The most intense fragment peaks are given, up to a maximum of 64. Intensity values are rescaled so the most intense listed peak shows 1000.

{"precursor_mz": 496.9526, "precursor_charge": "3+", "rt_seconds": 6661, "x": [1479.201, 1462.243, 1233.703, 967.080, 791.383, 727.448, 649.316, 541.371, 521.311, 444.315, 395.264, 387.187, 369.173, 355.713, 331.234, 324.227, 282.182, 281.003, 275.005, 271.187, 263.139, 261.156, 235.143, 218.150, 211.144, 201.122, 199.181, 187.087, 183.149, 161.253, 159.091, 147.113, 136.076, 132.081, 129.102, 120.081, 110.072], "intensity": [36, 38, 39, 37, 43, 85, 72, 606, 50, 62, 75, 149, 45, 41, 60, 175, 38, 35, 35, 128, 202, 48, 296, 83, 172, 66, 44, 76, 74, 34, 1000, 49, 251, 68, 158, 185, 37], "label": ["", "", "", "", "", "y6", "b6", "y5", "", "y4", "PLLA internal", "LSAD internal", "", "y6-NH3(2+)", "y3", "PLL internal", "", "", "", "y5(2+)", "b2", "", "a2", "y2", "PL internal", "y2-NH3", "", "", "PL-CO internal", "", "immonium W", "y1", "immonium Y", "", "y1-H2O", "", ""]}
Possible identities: {"YVLSADIWPLLAK": "99%"}
Molecular formula: C73H113N15O18; Mass error: -1.9 ppm; Protein: UTP--glucose-1-phosphate uridylyltransferase (galU, P0AEP5); Residues: 218-230; Protein's organism: Escherichia coli; Measured neutral mass: 1487.836 Da

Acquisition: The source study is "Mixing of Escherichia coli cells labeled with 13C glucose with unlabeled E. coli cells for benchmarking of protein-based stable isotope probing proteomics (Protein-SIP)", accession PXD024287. The sample was obtained from Escherichia coli. Sample conditions: strain: K-12; material: cell pellet; medium: M9 minimal medium with glucose. The protease used was trypsin. Data were collected with HCD fragmentation on Q Exactive Plus.